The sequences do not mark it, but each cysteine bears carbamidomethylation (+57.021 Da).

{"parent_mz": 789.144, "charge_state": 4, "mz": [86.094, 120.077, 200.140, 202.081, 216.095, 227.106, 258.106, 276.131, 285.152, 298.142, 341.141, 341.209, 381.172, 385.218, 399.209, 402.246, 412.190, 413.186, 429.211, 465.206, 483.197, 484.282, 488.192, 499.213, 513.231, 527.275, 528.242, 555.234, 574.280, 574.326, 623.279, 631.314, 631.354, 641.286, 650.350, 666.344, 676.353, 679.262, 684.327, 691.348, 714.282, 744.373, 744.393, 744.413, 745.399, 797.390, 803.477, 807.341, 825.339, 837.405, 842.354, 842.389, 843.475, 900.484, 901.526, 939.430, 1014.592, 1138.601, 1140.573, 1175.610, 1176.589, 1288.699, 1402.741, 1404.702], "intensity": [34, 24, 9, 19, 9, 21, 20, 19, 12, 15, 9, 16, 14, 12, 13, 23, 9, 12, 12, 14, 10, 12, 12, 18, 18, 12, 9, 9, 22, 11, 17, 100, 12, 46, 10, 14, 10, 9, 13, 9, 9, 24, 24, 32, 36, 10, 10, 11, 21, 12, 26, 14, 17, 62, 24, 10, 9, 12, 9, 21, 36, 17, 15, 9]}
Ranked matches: {"SNPEATNQPVTEQEILNIFQGVIGGDNIR": "90%"}
Modified residues: none; Elemental formula: C135H217N39O48; Calculated mass: 3152.5738 Da; Share of listed intensity explained: 43%; Backbone bonds with an ion: 12 of 28; Protein match: Integrator complex subunit 2 (INTS2, Q9H0H0); Organism: Homo sapiens; Neutral mass: 3152.547 Da; Order not shown by the fragments: S1-N2, P3-A5, T6-Q8, V10-L16, F19-Q20, G24-D26, N27-R29
Interpreted peaks: 86.094 -> imm L/I, 202.081 -> b2, 298.142 -> internal PEA, 385.218 -> y3-NH3, 402.246 -> y3, 499.213 -> b5, 513.231 -> internal PEATN, 631.314 -> y6, 641.286 -> internal PEATNQ, 744.393 -> y7, 825.339 -> b8-NH3, 842.354 -> b8, 843.475 -> y8, 900.484 -> y9, 939.430 -> b9, 1175.610 -> y11, 1288.699 -> y12, 1402.741 -> y13

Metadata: Origin (species): Homo sapiens. Deep one-shot shotgun proteome profiling of a human induced pluripotent stem cell line using a two-meter monolithic silica C18 capillary column without prefractionation. Measurements were done in triplicate to build a customized protein database; there are no experimental groups. Experimental condition: strain: induced pluripotent stem cell line 606A1, passage 46; material: cell lysate. The proteins had been digested by trypsin. Mass spectrometer: TripleTOF 5600.